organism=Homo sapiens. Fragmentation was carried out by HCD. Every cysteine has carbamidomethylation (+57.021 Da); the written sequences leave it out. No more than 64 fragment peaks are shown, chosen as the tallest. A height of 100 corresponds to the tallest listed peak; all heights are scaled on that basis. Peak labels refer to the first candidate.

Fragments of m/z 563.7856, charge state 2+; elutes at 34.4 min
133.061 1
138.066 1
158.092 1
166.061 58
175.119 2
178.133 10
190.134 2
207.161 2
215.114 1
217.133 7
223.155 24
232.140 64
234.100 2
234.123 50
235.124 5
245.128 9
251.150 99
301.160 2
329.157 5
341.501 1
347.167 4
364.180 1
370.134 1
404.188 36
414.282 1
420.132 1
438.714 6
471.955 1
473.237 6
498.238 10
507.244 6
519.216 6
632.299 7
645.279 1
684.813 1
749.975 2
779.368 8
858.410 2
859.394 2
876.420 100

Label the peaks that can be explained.
y(1)-NH3 = 158.092 | y(1) = 175.119 | y(2)-NH3 = 215.114 | internal PF-CO = 217.133 | a(2) = 223.155 | y(2) = 232.140 | internal PF = 245.128 | b(2) = 251.150 | y(3)-H2O = 329.157 | y(3) = 347.167 | y(4) = 404.188 | y(8)²⁺ = 438.714 | internal PFID = 473.237 | y(9)-H2O²⁺ = 498.238 | y(9)²⁺ = 507.244 | y(5) = 519.216 | y(6) = 632.299 | y(7) = 779.368 | y(8)-H2O = 858.410 | y(8)-NH3 = 859.394 | y(8) = 876.420

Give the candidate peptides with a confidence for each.
IHPFIDGN[Deamidated]GR (0.99)

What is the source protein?
Protein adenylyltransferase FICD (FICD, Q9BVA6), residues 362 to 371.